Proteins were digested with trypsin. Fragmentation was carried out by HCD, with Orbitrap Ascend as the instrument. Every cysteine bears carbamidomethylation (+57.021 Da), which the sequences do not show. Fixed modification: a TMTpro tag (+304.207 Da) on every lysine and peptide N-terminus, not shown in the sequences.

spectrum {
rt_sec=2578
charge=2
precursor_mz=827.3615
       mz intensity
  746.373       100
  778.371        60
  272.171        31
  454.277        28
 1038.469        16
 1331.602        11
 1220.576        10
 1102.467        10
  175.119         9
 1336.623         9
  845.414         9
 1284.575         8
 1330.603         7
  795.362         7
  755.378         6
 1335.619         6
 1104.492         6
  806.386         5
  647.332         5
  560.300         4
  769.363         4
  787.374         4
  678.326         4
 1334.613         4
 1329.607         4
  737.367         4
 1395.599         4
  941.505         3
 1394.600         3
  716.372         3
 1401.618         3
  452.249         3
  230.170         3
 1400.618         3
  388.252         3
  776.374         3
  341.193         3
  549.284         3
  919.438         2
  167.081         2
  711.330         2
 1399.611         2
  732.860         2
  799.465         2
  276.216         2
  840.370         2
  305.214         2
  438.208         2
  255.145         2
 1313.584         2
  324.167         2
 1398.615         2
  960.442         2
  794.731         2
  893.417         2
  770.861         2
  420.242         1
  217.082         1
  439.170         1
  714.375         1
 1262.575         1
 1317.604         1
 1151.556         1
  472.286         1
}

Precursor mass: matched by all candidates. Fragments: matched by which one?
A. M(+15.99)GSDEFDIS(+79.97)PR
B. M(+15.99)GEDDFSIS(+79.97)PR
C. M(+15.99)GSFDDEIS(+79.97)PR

A, which is M(+15.99)GSDEFDIS(+79.97)PR. b and y ions matched in the spectrum: 7 for A, 5 for B and 5 for C.

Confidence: confident, 99%
Explained peaks: 175.119 [y1], 272.171 [y2], 439.170 [y3], 452.249 [b1], 711.330 [b4], 840.370 [b5], 1102.467 [b7], 255.145 [y2-NH3], 341.193 [y3-H3PO4], 454.277 [y4-H3PO4], 716.372 [y6-H3PO4], 845.414 [y7-H3PO4], 960.442 [y8-H3PO4], 1104.492 [y10-H3PO4], 647.332 [b4-CH4SO], 776.374 [b5-CH4SO], 1038.469 [b7-CH4SO], 1151.556 [b8-CH4SO], 1284.575 [b9-H3PO4], 778.371 [precursor-H3PO4++], 795.362 [precursor-CH4SO++], 305.214 [whole tag]